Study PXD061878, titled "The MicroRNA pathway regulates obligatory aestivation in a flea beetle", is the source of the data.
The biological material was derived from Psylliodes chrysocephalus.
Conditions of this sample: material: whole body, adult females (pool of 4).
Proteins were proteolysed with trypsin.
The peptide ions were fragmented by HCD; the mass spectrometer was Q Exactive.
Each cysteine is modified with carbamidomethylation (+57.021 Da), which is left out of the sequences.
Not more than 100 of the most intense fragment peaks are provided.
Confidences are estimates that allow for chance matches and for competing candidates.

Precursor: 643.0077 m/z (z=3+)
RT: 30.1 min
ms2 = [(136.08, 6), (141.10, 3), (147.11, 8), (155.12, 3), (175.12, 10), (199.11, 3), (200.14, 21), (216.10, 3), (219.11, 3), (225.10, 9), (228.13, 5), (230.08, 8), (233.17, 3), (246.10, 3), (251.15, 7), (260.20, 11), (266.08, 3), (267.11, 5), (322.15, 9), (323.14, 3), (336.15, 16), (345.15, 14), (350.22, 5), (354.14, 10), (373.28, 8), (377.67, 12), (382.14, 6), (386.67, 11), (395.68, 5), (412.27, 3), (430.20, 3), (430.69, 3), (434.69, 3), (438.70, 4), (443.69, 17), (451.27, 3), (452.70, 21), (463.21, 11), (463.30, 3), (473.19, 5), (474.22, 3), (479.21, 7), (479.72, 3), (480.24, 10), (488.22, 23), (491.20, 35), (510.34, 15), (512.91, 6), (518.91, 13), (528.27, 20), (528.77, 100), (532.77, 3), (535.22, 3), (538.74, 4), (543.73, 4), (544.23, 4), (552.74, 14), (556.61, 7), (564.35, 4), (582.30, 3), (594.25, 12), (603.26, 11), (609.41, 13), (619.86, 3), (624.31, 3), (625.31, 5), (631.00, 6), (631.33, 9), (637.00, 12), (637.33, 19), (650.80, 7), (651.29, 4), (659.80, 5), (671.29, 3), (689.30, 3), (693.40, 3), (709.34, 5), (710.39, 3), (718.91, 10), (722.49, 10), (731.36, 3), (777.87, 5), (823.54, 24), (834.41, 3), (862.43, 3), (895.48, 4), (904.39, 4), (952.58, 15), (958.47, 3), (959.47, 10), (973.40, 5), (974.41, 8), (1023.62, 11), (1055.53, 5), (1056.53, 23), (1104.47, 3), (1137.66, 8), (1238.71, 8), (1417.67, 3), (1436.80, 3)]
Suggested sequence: HSEHPTTNAETLVHLLK
Probability correct: 99%
Modifications: none | Calculated mass: 1925.9959 Da | Precursor error: +2.8 ppm | Bonds covered: 15 of 16 | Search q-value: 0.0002 | Protein's organism: Psylliodes chrysocephalus | Stretches of unproven order: P5-T6
Matched peaks: y1 = 147.11; y2 = 260.20; y3 = 373.28; y4 = 510.34; y5 = 609.41; y6 = 722.49; y7 = 823.54; y7^2 = 412.27; y8 = 952.58; y9 = 1023.62; y10 = 1137.66; y11 = 1238.71; y11^2 = 619.86; y13 = 1436.80; y13^2 = 718.91; y16^2 = 895.48; b2 = 225.10; b3 = 354.14; b4 = 491.20; b4^2 = 246.10; b6 = 689.30; b6^2 = 345.15; b7^2 = 395.68; b8 = 904.39; b8^2 = 452.70; b9^2 = 488.22; b10 = 1104.47; b10^2 = 552.74; b11^2 = 603.26; b12^2 = 659.80; b13 = 1417.67; b13^2 = 709.34; b14^2 = 777.87; b15^2 = 834.41; y13-NH3^2 = 710.39; b4-H2O = 473.19; b6-H2O = 671.29; b6-H2O^2 = 336.15; b7-H2O^2 = 386.67; b8-H2O^2 = 443.69; b9-H2O^2 = 479.21; b10-H2O^2 = 543.73; b10-NH3^2 = 544.23; b11-H2O^2 = 594.25; b12-H2O^2 = 650.80; b12-NH3^2 = 651.29; a4 = 463.21; p-H2O^3 = 637.00; p-NH3^3 = 637.33; internal-PT = 199.11; internal-TN = 216.10; internal-HL = 251.15; internal-EH = 267.11; internal-LVH = 350.22; internal-TLVH = 451.27; internal-LVHL = 463.30